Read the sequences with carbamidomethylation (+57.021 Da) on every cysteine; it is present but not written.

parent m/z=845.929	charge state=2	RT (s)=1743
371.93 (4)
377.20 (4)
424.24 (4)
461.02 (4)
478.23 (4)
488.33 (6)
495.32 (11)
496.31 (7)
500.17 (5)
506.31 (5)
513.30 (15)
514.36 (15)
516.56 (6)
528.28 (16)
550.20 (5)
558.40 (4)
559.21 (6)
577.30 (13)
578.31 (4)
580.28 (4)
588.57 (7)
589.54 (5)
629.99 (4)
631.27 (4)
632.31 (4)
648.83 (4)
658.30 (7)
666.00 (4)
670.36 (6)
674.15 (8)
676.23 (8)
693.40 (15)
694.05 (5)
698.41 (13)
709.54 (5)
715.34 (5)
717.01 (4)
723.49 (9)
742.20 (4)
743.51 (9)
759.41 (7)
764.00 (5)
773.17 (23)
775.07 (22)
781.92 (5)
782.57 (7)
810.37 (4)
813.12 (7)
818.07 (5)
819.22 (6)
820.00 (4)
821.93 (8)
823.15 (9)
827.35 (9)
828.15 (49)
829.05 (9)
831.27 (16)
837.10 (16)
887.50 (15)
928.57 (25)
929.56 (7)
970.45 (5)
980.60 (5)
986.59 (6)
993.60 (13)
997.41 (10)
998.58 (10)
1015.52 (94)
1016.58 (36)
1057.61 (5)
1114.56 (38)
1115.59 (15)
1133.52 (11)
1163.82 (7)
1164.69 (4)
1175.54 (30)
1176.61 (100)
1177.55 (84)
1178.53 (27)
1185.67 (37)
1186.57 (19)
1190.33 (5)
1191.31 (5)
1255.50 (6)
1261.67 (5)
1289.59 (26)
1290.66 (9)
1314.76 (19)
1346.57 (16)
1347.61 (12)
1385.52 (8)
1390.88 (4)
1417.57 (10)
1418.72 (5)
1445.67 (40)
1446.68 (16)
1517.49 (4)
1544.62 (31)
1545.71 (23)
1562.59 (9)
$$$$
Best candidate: none found

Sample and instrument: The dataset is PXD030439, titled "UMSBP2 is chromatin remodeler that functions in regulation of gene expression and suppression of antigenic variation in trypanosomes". The sample was sourced from Trypanosoma brucei. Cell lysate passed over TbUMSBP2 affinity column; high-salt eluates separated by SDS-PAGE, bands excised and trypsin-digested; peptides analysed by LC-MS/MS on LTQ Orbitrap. Recorded for this sample: material: cell lysate; treatment: affinity pull-down with TbUMSBP2 bait; extract: high-salt eluate, SDS-PAGE gel band, tryptic digest. Digestion was done with trypsin. Instrument: LTQ Orbitrap, CID. Fragments were measured at unit resolution, so match them within 0.5 m/z.